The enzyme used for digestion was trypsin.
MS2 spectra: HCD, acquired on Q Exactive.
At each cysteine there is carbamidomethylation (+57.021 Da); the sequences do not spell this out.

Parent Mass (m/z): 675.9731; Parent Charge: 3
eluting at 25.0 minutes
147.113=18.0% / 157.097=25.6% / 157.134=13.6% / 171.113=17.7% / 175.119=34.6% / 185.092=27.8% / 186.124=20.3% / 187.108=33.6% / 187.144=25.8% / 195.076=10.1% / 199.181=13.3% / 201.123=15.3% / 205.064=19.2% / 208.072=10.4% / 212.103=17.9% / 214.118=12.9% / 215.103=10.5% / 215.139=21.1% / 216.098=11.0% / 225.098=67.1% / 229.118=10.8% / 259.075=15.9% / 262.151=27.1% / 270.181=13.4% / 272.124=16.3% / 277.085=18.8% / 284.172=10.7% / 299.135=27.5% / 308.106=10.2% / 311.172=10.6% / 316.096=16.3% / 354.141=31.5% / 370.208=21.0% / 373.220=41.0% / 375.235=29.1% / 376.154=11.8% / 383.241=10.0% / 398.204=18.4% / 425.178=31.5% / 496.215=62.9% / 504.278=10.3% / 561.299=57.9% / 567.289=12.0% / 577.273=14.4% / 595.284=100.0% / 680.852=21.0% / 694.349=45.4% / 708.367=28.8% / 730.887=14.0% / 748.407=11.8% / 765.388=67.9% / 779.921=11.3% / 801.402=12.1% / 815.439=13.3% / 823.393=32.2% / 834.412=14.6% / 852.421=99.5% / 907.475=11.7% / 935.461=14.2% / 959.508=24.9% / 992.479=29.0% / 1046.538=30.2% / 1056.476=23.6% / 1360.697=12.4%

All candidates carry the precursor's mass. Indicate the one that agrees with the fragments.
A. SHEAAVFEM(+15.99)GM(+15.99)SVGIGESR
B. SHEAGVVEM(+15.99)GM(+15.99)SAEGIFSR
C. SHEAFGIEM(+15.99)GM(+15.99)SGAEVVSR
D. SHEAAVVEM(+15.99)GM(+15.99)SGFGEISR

SHEAAVVEM(+15.99)GM(+15.99)SGFGEISR (D).

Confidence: very strong, 99%
What each peak is: 171.113 [int. AV], 175.119 [y1], 201.123 [int. IS], 205.064 [int. M(+15.99)G], 225.098 [b2], 229.118 [int. VE], 259.075 [int. EM(+15.99)-H2O], 262.151 [y2], 270.181 [int. AVV], 272.124 [int. EAA], 277.085 [int. EM(+15.99)], 354.141 [b3], 375.235 [y3], 376.154 [int. VEM(+15.99)], 425.178 [b4], 496.215 [b5], 504.278 [y4], 561.299 [y5], 567.289 [a6], 577.273 [b6-H2O], 595.284 [b6], 694.349 [b7], 708.367 [y6], 765.388 [y7], 823.393 [b8], 834.412 [y8-H2O], 852.421 [y8], 935.461 [y9-CH4SO], 992.479 [y10-CH4SO], 1056.476 [y10]